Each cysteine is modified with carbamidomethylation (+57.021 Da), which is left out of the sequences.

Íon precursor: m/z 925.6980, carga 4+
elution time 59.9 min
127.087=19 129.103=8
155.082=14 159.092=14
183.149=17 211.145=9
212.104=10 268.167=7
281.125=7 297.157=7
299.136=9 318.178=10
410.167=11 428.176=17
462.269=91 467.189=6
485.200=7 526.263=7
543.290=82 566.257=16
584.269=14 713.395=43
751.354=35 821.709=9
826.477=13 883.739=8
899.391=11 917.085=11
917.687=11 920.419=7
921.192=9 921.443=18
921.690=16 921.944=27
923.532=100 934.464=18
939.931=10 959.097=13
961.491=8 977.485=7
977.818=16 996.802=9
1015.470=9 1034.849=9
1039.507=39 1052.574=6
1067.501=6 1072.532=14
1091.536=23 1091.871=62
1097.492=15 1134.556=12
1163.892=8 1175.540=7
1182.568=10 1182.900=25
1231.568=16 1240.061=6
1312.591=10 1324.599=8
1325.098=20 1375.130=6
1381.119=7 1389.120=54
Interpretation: GPGSEGVWEPGSWPERPRGDAGAEWEPLGIPQGNK
Probability correct: 99%
Modified residues: none; Formula: C164H239N47O52; Monoisotopic mass: 3698.7502 Da; Error: +3.4 ppm; Explained intensity: 83%; Cleavages seen: 17 of 34; Neutral mass: 3698.763 Da
Fragment annotation:
y3: 318.178
y5: 543.290
y7: 713.395
y8: 826.477
y9: 923.532
y9++: 462.269
y10: 1052.574
y26+++: 934.464
y27+++: 977.485
y28+++: 1039.507
y29+++: 1072.532
y30+++: 1091.536
y31+++: 1134.556
y33+++: 1182.568
b2: 155.082
b3: 212.104
b4: 299.136
b5: 428.176
b6: 485.200
b7: 584.269
b9: 899.391
b20++: 1067.501
b24++: 1231.568
b25++: 1324.599
b26++: 1389.120
b29+++: 1015.470
y1-H2O: 129.103
y5-NH3: 526.263
b4-H2O: 281.125
b5-H2O: 410.167
b6-H2O: 467.189
b7-H2O: 566.257
a2: 127.087
parent-H2O++++: 921.192
parent-NH3++++: 921.443
internal PL-CO: 183.149
internal PL: 211.145
internal PLG: 268.167
imm. W: 159.092
parent-NH3++++ 13C: 921.690
parent-NH3++++ 13C2: 921.944
y27+++ 13C: 977.818
y30+++ 13C: 1091.871
y33+++ 13C: 1182.900
b25++ 13C: 1325.098

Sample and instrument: The sample analysed here came from Homo sapiens. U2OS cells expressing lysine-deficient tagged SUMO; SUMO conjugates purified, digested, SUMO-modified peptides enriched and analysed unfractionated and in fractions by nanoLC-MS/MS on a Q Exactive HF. Experimental condition: strain: U2OS; material: cells; method: Q Exactive HF; fraction: F4. The peptides come from proteins digested with trypsin. Note that fragmentation was by HCD.